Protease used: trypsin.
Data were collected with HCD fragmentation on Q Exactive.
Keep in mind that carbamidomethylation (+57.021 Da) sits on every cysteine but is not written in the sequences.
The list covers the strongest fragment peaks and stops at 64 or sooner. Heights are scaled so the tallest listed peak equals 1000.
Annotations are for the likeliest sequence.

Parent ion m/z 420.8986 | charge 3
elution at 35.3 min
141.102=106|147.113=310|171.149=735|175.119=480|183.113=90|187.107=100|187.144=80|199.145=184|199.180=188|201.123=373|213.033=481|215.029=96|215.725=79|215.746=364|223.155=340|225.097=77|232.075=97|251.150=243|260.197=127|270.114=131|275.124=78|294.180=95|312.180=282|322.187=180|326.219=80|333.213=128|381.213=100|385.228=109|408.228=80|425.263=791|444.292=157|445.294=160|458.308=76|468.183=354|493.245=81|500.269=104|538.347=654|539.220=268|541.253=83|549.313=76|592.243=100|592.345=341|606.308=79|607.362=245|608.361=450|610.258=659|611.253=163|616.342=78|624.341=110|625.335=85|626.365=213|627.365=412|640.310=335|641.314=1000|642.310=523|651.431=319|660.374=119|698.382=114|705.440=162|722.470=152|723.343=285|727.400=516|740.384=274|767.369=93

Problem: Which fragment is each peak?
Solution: 175.119 = y1 +R, 312.180 = y2 +H, 425.263 = y3 +L, 538.347 = y4 +I, 651.431 = y5 +L, 326.219 = y5(2+), 722.470 = y6 +A, 225.097 = b2 +HS, 468.183 = b4 +NE, 539.220 = b5 +A, 270.114 = b5(2+), 610.258 = b6 +A, 723.343 = b7 +L, 705.440 = y6-NH3, 592.243 = b6-H2O

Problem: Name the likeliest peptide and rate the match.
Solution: HSNEAALILHR [99%]

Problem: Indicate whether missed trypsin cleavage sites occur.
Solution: Missed cleavages: none.

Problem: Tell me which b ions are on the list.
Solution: b2, b4, b5, b6 and b7.